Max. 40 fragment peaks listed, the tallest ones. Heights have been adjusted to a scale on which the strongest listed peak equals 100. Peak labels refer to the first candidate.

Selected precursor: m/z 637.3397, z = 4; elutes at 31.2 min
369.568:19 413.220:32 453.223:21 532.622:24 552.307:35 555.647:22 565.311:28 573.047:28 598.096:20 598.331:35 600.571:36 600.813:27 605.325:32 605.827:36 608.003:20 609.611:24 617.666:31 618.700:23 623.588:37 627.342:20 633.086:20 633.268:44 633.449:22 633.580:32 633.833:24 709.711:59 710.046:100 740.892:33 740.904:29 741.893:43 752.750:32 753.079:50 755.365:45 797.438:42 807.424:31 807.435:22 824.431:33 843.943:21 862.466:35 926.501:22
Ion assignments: 453.223 [y3 +MRF] | 552.307 [y4 +V] | 740.892 [y11²⁺] | 797.438 [y12²⁺ +L] | 617.666 [y14³⁺ +QE] | 709.711 [y16³⁺ +YI] | 605.325 [y18⁴⁺ +YK] | 824.431 [b7] | 555.647 [b13³⁺] | 598.331 [b14³⁺ +Q] | 627.342 [b15³⁺ +S] | 633.086 [p-NH3⁴⁺] | 710.046 [y16³⁺+i]
Suggested sequence: GAYKYIQELWRKKQSDVMRF
Match confidence: very strong, 98%
Runners-up: none close
Elemental formula: C117H180N32O30S
Theoretical neutral mass: 2545.3264 Da
Precursor mass error: +1.3 ppm

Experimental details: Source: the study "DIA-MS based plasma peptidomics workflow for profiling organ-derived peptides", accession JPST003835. organism=Mus musculus. Sample details: material: muscle; extract: endogenous peptide extract. Digestion: none; peptides measured without protease treatment. MS used: timsTOF HT.